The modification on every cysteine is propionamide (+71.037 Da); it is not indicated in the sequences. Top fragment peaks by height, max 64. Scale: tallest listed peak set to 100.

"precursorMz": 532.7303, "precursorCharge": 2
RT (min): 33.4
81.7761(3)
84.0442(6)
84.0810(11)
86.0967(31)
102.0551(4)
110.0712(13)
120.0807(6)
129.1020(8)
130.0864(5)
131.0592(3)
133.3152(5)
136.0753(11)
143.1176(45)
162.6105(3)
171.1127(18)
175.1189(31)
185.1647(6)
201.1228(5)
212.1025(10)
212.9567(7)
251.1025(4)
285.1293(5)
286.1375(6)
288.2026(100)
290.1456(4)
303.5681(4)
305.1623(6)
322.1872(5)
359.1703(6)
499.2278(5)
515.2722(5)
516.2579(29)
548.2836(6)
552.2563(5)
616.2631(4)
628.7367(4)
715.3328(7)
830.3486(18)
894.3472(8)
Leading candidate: AVDYM(+15.99)YMR - low; or AVDYMYM(+15.99)R - very low
Taxon: Bos taurus
Measured neutral mass: 1063.446 Da
Labelled peaks, assuming the first:
| m/z | ion |
|---|---|
| 175.1189 | y1 |
| 616.2631 | y4 |
| 894.3472 | y6 |
| 171.1127 | b2 |
| 286.1375 | b3 |
| 552.2563 | y4-CH4SO |
| 830.3486 | y6-CH4SO |
| 143.1176 | a2 |
| 136.0753 | Y immonium |

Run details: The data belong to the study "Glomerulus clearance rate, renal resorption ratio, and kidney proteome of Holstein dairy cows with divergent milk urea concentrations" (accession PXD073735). Source organism: Bos taurus. Conditions of this sample: strain: German Holstein; material: kidney cortex and medulla; medium: total mixed ration, 15% crude protein. The digest was prepared with trypsin. Recorded on Q Exactive HF.